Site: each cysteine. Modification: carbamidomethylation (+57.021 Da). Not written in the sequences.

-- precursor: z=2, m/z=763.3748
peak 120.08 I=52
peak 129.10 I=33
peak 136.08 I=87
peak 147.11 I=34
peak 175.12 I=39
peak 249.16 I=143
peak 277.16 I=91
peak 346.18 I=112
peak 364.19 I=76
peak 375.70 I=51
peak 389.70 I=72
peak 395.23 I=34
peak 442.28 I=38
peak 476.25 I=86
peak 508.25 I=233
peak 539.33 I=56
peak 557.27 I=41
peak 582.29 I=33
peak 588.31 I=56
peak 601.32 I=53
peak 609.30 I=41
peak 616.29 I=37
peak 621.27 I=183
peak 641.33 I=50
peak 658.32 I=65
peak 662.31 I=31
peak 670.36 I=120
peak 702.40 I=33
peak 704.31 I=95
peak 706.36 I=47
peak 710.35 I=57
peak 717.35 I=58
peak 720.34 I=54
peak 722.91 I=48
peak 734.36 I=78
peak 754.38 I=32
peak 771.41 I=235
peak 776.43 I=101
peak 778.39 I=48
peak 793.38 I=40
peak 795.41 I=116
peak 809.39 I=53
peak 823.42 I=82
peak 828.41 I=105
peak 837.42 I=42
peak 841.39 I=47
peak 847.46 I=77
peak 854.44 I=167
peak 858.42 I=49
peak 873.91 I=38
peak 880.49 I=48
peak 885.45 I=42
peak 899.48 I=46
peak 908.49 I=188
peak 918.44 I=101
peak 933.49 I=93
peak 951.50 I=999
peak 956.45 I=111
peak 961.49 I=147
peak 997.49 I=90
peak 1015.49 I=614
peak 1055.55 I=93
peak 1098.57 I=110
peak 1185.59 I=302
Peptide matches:
* LYSFPM(ox)TFQTFK, probability 99%
Theoretical neutral mass: 1524.7323 Da | Explained intensity: 57% | Bonds covered: 8 of 11 | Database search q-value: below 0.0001 | Protein's organism: Toxoplasma gondii
Peak annotations:
peak 120.08 I=52 [imm. F]
peak 129.10 I=33 [y1-H2O]
peak 136.08 I=87 [imm. Y]
peak 147.11 I=34 [y1]
peak 175.12 I=39 [?]
peak 249.16 I=143 [a2]
peak 277.16 I=91 [b2]
peak 346.18 I=112 [b3-H2O]
peak 364.19 I=76 [b3]
peak 375.70 I=51 [?]
peak 389.70 I=72 [?]
peak 395.23 I=34 [y3]
peak 442.28 I=38 [?]
peak 476.25 I=86 [y8-CH4SO^2]
peak 508.25 I=233 [y8^2]
peak 539.33 I=56 [?]
peak 557.27 I=41 [?]
peak 582.29 I=33 [?]
peak 588.31 I=56 [?]
peak 601.32 I=53 [?]
peak 609.30 I=41 [?]
peak 616.29 I=37 [y10-H2O^2]
peak 621.27 I=183 [internal PM(ox)TFQ]
peak 641.33 I=50 [?]
peak 658.32 I=65 [?]
peak 662.31 I=31 [?]
peak 670.36 I=120 [y5]
peak 702.40 I=33 [?]
peak 704.31 I=95 [?]
peak 706.36 I=47 [?]
peak 710.35 I=57 [?]
peak 717.35 I=58 [?]
peak 720.34 I=54 [?]
peak 722.91 I=48 [?]
peak 734.36 I=78 [?]
peak 754.38 I=32 [precursor-H2O^2]
peak 771.41 I=235 [y6]
peak 776.43 I=101 [?]
peak 778.39 I=48 [?]
peak 793.38 I=40 [?]
peak 795.41 I=116 [?]
peak 809.39 I=53 [?]
peak 823.42 I=82 [?]
peak 828.41 I=105 [?]
peak 837.42 I=42 [?]
peak 841.39 I=47 [?]
peak 847.46 I=77 [?]
peak 854.44 I=167 [?]
peak 858.42 I=49 [?]
peak 873.91 I=38 [?]
peak 880.49 I=48 [?]
peak 885.45 I=42 [?]
peak 899.48 I=46 [?]
peak 908.49 I=188 [?]
peak 918.44 I=101 [y7]
peak 933.49 I=93 [?]
peak 951.50 I=999 [y8-CH4SO]
peak 956.45 I=111 [?]
peak 961.49 I=147 [?]
peak 997.49 I=90 [y8-H2O]
peak 1015.49 I=614 [y8]
peak 1055.55 I=93 [?]
peak 1098.57 I=110 [y9-CH4SO]
peak 1185.59 I=302 [y10-CH4SO]

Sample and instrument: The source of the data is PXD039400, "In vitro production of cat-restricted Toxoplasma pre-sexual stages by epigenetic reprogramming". Species in the dataset: Homo sapiens and Toxoplasma gondii RH. Protease: trypsin. Measured on Q Exactive HF.